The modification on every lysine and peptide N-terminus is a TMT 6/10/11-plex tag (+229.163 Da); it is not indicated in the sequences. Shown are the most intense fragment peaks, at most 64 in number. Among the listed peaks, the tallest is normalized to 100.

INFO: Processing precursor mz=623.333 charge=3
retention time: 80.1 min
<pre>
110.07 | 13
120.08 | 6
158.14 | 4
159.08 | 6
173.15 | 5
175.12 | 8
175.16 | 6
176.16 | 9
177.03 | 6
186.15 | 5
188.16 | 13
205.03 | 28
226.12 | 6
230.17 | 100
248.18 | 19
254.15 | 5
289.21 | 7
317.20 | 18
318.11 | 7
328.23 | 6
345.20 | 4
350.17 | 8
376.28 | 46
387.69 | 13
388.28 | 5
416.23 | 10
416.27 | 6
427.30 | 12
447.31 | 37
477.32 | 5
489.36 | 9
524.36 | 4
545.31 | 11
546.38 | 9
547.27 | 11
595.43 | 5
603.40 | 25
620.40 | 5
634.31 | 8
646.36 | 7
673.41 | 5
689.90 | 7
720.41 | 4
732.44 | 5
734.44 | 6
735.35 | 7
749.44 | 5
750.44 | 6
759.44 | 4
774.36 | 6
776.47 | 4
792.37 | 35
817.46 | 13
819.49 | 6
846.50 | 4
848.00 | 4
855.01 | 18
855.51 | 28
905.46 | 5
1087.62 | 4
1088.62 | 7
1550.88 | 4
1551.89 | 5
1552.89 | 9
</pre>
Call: DAMSTGLTGAMGVAK
Estimated confidence: secure
Elemental formula: C73[13C]8H140N18[15N]2O25S2 | Calculated mass: 1866.9949 Da | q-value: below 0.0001 | Organism: Equus caballus | Precursor neutral mass: 1866.977 Da | Order not fixed by the main ion series: T8-A10
Peak identities: 230.17 = cleaved tag, 317.20 = a1, 345.20 = b1, 376.28 = y1, 416.23 = b2, 447.31 = y2, 546.38 = y3, 547.27 = b3, 603.40 = y4, 634.31 = b4, 734.44 = y5, 735.35 = b5, 774.36 = b6-H2O, 792.37 = b6, 905.46 = b7

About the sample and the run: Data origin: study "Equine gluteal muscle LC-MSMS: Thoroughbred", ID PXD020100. The sample derives from Equus caballus. The peptides come from proteins digested with trypsin. The peptides were measured on Q Exactive HF.